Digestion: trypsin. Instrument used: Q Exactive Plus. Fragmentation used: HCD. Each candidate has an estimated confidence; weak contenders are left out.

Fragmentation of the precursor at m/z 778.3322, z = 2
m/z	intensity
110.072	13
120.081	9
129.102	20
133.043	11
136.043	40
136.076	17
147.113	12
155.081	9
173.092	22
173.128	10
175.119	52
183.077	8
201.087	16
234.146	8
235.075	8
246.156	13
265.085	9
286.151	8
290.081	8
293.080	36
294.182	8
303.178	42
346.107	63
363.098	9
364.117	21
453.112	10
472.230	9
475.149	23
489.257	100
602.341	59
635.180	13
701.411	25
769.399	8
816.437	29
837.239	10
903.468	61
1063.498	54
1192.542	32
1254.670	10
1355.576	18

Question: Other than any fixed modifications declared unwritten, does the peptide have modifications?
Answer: Yes - dioxidation on M3 and carbamidomethylation on C5.

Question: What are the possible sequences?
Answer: EAM(+31.99)EC(+57.02)SDVIWQR, 0.90

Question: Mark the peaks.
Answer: 175.119 y1, 303.178 y2, 489.257 y3, 602.341 y4, 701.411 y5, 816.437 y6, 903.468 y7, 1063.498 y8, 1192.542 y9, 1355.576 y10, 201.087 b2, 364.117 b3, 286.151 y2-NH3, 472.230 y3-NH3, 183.077 b2-H2O, 346.107 b3-H2O, 475.149 b4-H2O, 635.180 b5-H2O, 837.239 b7-H2O, 173.092 a2, 235.075 int(AM(+31.99)), 265.085 int(M(+31.99)E-CO), 290.081 int(EC(+57.02)), 293.080 int(M(+31.99)E), 363.098 int(C(+57.02)SD), 453.112 int(M(+31.99)EC(+57.02)), 133.043 C(cam) immonium

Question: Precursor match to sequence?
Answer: The deviation from the calculated m/z of 778.3294 is +3.6 ppm.

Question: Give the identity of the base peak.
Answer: The ion at m/z 489.257 is y3, corresponding to the last 3 residues (WQR), charge 1+.

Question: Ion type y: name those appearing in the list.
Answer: y1, y2, y3, y4, y5, y6, y7, y8, y9 and y10.

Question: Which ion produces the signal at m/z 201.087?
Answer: Ion b2 is the peak at m/z 201.087: the first 2 residues (EA), charge 1+.